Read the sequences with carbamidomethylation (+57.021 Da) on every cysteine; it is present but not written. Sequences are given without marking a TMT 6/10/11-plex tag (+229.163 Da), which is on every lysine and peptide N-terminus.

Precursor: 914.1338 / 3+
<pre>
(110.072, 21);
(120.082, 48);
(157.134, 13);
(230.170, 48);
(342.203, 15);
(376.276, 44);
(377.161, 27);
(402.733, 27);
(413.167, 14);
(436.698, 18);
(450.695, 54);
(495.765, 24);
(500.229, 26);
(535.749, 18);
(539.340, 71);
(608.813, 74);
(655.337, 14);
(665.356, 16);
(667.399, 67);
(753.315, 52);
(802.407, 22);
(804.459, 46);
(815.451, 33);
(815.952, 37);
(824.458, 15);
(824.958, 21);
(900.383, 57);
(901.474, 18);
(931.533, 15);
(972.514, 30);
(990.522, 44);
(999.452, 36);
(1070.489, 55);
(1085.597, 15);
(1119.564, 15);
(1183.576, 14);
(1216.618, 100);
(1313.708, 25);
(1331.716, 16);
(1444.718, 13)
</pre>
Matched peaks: 376.276 (y1+ +K); 539.340 (y2+ +Y); 667.399 (y3+ +Q); 804.459 (y4+ +H); 402.733 (y4++); 990.522 (y6+ +GE); 495.765 (y6++); 1119.564 (y7+ +E); 1216.618 (y8+ +P); 608.813 (y8++); 665.356 (y9++ +L); 1444.718 (y10+ +D); 753.315 (b4+); 900.383 (b5+ +F); 999.452 (b6+ +V); 1070.489 (b7+ +A); 1183.576 (b8+ +I); 655.337 (b4-H3PO4+); 802.407 (b5-H3PO4+); 901.474 (b6-H3PO4+); 972.514 (b7-H3PO4+); 1085.597 (b8-H3PO4+); 1313.708 (b10-H3PO4+); 342.203 (internal-ILD); 413.167 (internal-PEGE); 110.072 (immonium H); 120.082 (immonium F); 230.170 (tag ion)
Peptide call: S[Phospho]QNNFVAILDLPEGEHQYK
Estimated probability: 99%
PTMs: phosphorylation on S1; Precursor mass error: +4.4 ppm; Share of listed intensity explained: 78%; Source protein: 5'-AMP-activated protein kinase subunit beta-1 (Prkab1, P80386); Location: 108-126

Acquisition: This sample is of Rattus norvegicus origin. Enzyme used for proteolysis: trypsin. Instrument | LTQ Orbitrap Elite.